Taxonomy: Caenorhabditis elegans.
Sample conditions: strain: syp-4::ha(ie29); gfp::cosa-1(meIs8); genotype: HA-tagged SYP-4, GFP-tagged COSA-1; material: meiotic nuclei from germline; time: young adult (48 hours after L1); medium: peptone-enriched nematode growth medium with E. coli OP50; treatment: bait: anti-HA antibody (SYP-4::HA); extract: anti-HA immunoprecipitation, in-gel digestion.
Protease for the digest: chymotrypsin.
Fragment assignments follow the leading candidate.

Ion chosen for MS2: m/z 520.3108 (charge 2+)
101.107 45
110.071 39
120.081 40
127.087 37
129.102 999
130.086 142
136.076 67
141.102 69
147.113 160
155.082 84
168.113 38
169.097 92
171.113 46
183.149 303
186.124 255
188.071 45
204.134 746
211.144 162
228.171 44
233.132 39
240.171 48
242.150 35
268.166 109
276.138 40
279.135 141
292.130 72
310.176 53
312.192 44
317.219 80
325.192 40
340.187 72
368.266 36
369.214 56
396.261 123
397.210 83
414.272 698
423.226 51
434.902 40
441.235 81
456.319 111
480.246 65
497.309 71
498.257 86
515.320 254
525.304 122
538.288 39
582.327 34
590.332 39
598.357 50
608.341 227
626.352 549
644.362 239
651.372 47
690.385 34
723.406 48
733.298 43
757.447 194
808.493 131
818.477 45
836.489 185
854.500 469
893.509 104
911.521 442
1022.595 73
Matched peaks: y1 at 147.113 | y2 at 204.134 | y3 at 317.219 | y4 at 414.272 | y5 at 515.320 | y6 at 644.362 | y7 at 757.447 | y8 at 854.500 | y9 at 911.521 | b2 at 186.124 | b4 at 396.261 | b5 at 525.304 | b6 at 626.352 | b7 at 723.406 | b8 at 836.489 | b9 at 893.509 | y1-H2O at 129.102 | y1-NH3 at 130.086 | y5-H2O at 497.309 | b2-H2O at 168.113 | b2-NH3 at 169.097 | b6-H2O at 608.341 | b8-H2O at 818.477 | a1 at 101.107 | a4 at 368.266 | a6 at 598.357 | a8 at 808.493 | internal-GP-CO at 127.087 | internal-GP at 155.082 | internal-IG at 171.113 | internal-PL-CO at 183.149 | internal-PL at 211.144 | internal-GPL at 268.166 | internal-TPI at 312.192 | internal-PLE at 340.187 | internal-TPIG at 369.214 | internal-GPLE at 397.210 | internal-PLET at 441.235 | internal-PLETP at 538.288 | internal-PLETPI at 651.372
Sequence: KGPLETPIGK [99%]
Monoisotopic mass: 1038.6073 Da
Explained intensity: 85%
Backbone bonds with an ion: 9 of 9
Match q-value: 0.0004
Organism: Caenorhabditis elegans
Stretches of unproven order: none